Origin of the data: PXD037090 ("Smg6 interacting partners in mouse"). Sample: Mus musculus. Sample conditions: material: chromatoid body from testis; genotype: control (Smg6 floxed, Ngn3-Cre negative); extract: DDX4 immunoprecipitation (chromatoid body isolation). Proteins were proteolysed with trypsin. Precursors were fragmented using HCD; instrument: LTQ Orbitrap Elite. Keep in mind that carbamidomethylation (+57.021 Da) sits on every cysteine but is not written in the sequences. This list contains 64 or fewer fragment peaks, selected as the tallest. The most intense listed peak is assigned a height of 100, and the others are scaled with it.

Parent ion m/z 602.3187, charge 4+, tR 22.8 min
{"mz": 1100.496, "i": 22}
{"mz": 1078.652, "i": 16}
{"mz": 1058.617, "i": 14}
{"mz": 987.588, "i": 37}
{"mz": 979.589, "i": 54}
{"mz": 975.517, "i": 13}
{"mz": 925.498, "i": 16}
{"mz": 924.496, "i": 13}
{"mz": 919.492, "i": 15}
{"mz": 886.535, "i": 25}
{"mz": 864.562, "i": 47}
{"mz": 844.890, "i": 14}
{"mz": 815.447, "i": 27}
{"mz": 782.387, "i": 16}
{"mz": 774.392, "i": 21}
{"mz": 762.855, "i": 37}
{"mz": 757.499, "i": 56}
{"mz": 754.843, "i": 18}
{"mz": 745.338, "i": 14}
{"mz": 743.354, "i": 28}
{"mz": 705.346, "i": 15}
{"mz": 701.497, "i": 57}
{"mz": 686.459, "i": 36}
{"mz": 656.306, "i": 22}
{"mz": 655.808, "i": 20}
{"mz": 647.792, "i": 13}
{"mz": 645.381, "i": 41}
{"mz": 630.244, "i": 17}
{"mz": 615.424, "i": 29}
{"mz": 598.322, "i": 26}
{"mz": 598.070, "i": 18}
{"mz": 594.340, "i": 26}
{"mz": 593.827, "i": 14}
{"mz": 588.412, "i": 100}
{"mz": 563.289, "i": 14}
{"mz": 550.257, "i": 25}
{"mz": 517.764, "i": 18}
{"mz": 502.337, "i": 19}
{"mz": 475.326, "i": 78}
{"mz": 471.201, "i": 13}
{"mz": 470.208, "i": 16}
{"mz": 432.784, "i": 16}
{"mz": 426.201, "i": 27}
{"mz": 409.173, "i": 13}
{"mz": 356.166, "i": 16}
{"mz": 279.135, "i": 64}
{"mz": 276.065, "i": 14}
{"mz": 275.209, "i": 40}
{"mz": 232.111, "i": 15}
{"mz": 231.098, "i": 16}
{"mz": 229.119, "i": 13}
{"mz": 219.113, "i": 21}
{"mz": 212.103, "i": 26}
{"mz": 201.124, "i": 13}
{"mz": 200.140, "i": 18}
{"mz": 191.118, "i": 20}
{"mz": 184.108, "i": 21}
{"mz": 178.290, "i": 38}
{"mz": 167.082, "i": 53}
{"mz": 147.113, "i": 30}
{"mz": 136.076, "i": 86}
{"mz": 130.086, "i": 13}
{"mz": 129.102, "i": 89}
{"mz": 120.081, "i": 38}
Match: QMIDCLNKNPNVDYLLSIKK 0.90
Modifications: only the fixed ones
Elemental formula: C105H176N28O32S2
Monoisotopic mass: 2405.2447 Da
Matched intensity: 57%
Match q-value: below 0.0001
Protein match: Serine/threonine-protein kinase 31 (Stk31, Q99MW1)
Residues: 616-635
Species: Mus musculus
Explained peaks:
{"mz": 1100.496, "i": 22} b9-NH3
{"mz": 1078.652, "i": 16} y9
{"mz": 1058.617, "i": 14} unknown
{"mz": 987.588, "i": 37} unknown
{"mz": 979.589, "i": 54} y8
{"mz": 975.517, "i": 13} unknown
{"mz": 925.498, "i": 16} unknown
{"mz": 924.496, "i": 13} unknown
{"mz": 919.492, "i": 15} unknown
{"mz": 886.535, "i": 25} unknown
{"mz": 864.562, "i": 47} y7
{"mz": 844.890, "i": 14} unknown
{"mz": 815.447, "i": 27} unknown
{"mz": 782.387, "i": 16} unknown
{"mz": 774.392, "i": 21} unknown
{"mz": 762.855, "i": 37} b13-H2O++
{"mz": 757.499, "i": 56} unknown
{"mz": 754.843, "i": 18} unknown
{"mz": 745.338, "i": 14} unknown
{"mz": 743.354, "i": 28} unknown
{"mz": 705.346, "i": 15} b12-H2O++
{"mz": 701.497, "i": 57} y6
{"mz": 686.459, "i": 36} unknown
{"mz": 656.306, "i": 22} b11-H2O++ isotope
{"mz": 655.808, "i": 20} b11-H2O++
{"mz": 647.792, "i": 13} unknown
{"mz": 645.381, "i": 41} y11++
{"mz": 630.244, "i": 17} b5-H2O
{"mz": 615.424, "i": 29} unknown
{"mz": 598.322, "i": 26} prec-NH3++++ isotope
{"mz": 598.070, "i": 18} prec-NH3++++
{"mz": 594.340, "i": 26} unknown
{"mz": 593.827, "i": 14} unknown
{"mz": 588.412, "i": 100} y5
{"mz": 563.289, "i": 14} unknown
{"mz": 550.257, "i": 25} b9-H2O++
{"mz": 517.764, "i": 18} unknown
{"mz": 502.337, "i": 19} unknown
{"mz": 475.326, "i": 78} y4
{"mz": 471.201, "i": 13} unknown
{"mz": 470.208, "i": 16} b4-H2O
{"mz": 432.784, "i": 16} y7++
{"mz": 426.201, "i": 27} internal PNVD
{"mz": 409.173, "i": 13} unknown
{"mz": 356.166, "i": 16} b3-NH3
{"mz": 279.135, "i": 64} unknown
{"mz": 276.065, "i": 14} internal DC
{"mz": 275.209, "i": 40} y2
{"mz": 232.111, "i": 15} a2
{"mz": 231.098, "i": 16} unknown
{"mz": 229.119, "i": 13} internal ID
{"mz": 219.113, "i": 21} unknown
{"mz": 212.103, "i": 26} internal NP
{"mz": 201.124, "i": 13} internal LS
{"mz": 200.140, "i": 18} unknown
{"mz": 191.118, "i": 20} unknown
{"mz": 184.108, "i": 21} internal NP-CO
{"mz": 178.290, "i": 38} unknown
{"mz": 167.082, "i": 53} unknown
{"mz": 147.113, "i": 30} y1
{"mz": 136.076, "i": 86} Imm-Y
{"mz": 130.086, "i": 13} y1-NH3
{"mz": 129.102, "i": 89} y1-H2O
{"mz": 120.081, "i": 38} unknown